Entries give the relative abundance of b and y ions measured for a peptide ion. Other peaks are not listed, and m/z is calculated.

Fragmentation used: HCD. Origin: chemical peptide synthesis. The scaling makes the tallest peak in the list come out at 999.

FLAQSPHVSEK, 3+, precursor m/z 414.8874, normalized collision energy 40
147.113 999 y1
261.160 263 b2
276.155 242 y2
300.161 244 y5^2+
348.687 257 y6^2+
363.187 824 y3
460.255 66 b4
462.256 871 y4
599.315 750 y5
696.367 965 y6
783.400 532 y7
911.458 86 y8
982.495 102 y9

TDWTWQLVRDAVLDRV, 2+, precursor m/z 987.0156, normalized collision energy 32
274.187 284 y2
389.214 33 y3
403.161 42 b3
504.209 50 b4
672.404 285 y6
735.415 51 y12^2+
787.431 48 y7
878.978 999 y14^2+
928.476 109 b15^2+
1301.627 146 b10
1699.844 89 b14

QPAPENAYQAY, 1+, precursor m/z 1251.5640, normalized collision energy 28
182.081 31 y1
226.119 46 b2
297.156 100 b3
381.177 90 y3
523.251 72 b5
544.240 81 y4
637.294 68 b6
708.331 161 b7
729.320 76 y6
871.394 239 b8
955.416 999 y8
999.453 161 b9
1026.453 235 y9
1070.490 221 b10
1123.505 174 y10